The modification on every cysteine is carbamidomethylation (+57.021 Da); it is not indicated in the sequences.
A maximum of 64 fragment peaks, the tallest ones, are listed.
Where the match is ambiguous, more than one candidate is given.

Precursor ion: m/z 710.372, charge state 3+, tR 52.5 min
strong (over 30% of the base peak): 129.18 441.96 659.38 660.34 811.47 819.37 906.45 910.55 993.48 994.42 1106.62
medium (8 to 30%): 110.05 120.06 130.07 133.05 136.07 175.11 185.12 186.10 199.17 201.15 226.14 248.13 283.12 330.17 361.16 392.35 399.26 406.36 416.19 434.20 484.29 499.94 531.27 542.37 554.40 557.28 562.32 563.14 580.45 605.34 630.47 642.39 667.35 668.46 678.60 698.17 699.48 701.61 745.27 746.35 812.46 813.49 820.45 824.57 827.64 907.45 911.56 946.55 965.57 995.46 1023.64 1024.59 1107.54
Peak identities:
- y1 +R, 175.11
- y4 +TAS, 434.20
- y5 +Q, 562.32
- y6 +P, 659.38
- y6^2, 330.17
- y7 +C, 819.37
- y8 +S, 906.45
- y9 +S, 993.48
- y10 +L, 1106.62
- y14^2, 745.27
- b3 +APG, 226.14
- b9, 811.47
- b9^2, 406.36
- b10 +V, 910.55
- b11 +L, 1023.64
- y6-NH3, 642.39
- y6 13C, 660.34
- b9 13C, 812.46
- y7 13C, 820.45
- y8 13C, 907.45
- b10 13C, 911.56
- y9 13C, 994.42
- b11 13C, 1024.59
- y10 13C, 1107.54
Suggested sequence: APGKEASGLVLLSSCPQTASR (99%)
PTMs: only the fixed ones | Theoretical neutral mass: 2128.0947 Da | Share of listed intensity explained: 53% | Bonds covered: 12 of 20 | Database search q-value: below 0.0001 | Protein: Mitochondrial mRNA pseudouridine synthase Rpusd3 (Rpusd3, Q14AI6) | Position in protein: 126-146 | Measured neutral mass: 2128.094 Da

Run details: Sample organism: Mus musculus. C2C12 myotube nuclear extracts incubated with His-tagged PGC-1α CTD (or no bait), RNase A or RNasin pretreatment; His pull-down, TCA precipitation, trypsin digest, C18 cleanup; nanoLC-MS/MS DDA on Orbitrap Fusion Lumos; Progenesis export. Digest: trypsin. Fragment masses are of low resolution, good to about 0.5 m/z.